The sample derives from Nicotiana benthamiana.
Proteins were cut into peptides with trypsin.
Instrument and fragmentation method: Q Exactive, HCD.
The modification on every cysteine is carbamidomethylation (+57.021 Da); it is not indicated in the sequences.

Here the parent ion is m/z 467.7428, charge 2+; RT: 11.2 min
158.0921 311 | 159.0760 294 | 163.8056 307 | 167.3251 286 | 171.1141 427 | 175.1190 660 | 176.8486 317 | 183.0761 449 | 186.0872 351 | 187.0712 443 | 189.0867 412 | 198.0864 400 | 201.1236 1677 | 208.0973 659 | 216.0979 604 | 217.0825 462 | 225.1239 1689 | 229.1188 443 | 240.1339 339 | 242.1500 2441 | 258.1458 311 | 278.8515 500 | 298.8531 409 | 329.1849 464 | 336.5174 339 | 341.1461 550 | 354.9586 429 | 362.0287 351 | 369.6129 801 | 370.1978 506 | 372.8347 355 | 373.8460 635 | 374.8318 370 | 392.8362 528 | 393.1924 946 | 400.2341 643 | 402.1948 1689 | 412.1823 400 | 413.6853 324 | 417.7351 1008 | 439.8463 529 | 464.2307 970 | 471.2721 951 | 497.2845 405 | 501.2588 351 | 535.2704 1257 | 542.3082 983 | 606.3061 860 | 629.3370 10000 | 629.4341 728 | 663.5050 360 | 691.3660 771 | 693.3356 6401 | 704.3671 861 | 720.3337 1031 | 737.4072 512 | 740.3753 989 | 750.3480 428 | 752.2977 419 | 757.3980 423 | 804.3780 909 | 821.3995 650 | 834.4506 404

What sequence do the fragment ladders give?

The 2+ precursor ion, m/z 467.7428, has neutral mass 933.471 Da.

y series from the C-terminal end, starting value H2O + H+ (19.018):
y1 175.1190: +156.1012 = R
y3 393.1924: +218.0734 = a gap that may be A + M(+15.99), or M + S (this step gives no order)
y4 464.2307: +71.0383 = A
y5 535.2704: +71.0397 = A
y6 606.3061: +71.0357 = A
y7 693.3356: +87.0295 = S
y8 821.3995: +128.0639 = Q
MH+ minus the last y ion: 113.08 = L/I

b ladder, read from the N-terminal end, beginning with a proton (1.007):
b2 242.1500: +241.1427 = a gap that may be L/I + Q (this step gives no order)
b3 329.1849: +87.0349 = S

These singly charged ions give only part of the sequence: LQSAAA[218.0734]R. L is written for L/I.

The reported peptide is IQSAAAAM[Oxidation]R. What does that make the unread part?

218.0734: AM[Oxidation], 218.073 by calculation
Its calculated mass is 933.470 Da, and the precursor gives 933.471.

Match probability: 99%
Fragment annotation:
* 158.09 = y1-NH3
* 175.12 = y1
* 225.12 = b2-NH3
* 242.15 = b2
* 329.18 = b3
* 393.19 = y3
* 400.23 = y4-CH4SO
* 402.19 = y8-H2O^2
* 464.23 = y4
* 471.27 = y5-CH4SO
* 535.27 = y5
* 542.31 = y6-CH4SO
* 606.31 = y6
* 629.34 = y7-CH4SO
* 693.34 = y7
* 757.40 = y8-CH4SO
* 804.38 = y8-NH3
* 821.40 = y8